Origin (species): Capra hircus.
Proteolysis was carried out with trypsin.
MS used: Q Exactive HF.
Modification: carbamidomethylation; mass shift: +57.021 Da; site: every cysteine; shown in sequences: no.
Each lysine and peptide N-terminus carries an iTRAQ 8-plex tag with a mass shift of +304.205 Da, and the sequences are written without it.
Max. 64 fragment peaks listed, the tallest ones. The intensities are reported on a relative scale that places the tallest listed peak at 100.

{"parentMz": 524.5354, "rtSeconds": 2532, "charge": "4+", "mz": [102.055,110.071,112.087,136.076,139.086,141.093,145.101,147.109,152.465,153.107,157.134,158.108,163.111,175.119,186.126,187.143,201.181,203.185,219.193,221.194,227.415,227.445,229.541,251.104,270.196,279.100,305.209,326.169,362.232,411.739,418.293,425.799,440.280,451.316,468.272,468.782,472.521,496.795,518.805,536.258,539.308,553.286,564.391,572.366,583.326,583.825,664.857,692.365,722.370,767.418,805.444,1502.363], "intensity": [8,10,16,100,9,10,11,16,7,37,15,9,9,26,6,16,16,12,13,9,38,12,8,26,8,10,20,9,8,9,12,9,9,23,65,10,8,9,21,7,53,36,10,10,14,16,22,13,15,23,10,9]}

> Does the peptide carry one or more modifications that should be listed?
None to report.

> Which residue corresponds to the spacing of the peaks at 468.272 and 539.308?
With a residue mass of 71.037, alanine (A) matches the gap of 71.036.

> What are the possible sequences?
#1 YALDYETLIRPHSGR: 99%

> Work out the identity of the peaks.
102.055 (Imm-E), 110.071 (Imm-H), 112.087 (Imm-R-NH3), 136.076 (Imm-Y), 175.119 (y1), 251.104 (int(DY-CO)), 279.100 (int(DY)), 411.739 (y7++), 440.280 (a1), 468.272 (b1), 518.805 (y9++), 536.258 (y5-NH3), 539.308 (b2), 553.286 (y5), 583.326 (y10++), 583.825 (y10++ isotope), 664.857 (y11++), 692.365 (y6-NH3), 722.370 (y12++), 767.418 (b4), 805.444 (y7-NH3)

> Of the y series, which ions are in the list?
y1, y5, y7, y9, y10, y11 and y12.

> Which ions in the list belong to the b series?
b1, b2 and b4.

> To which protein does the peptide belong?
Mitochondrial ribosomal protein S34 (A0A8C2RWB4), residues 34 to 48 (shared; other genes: 1).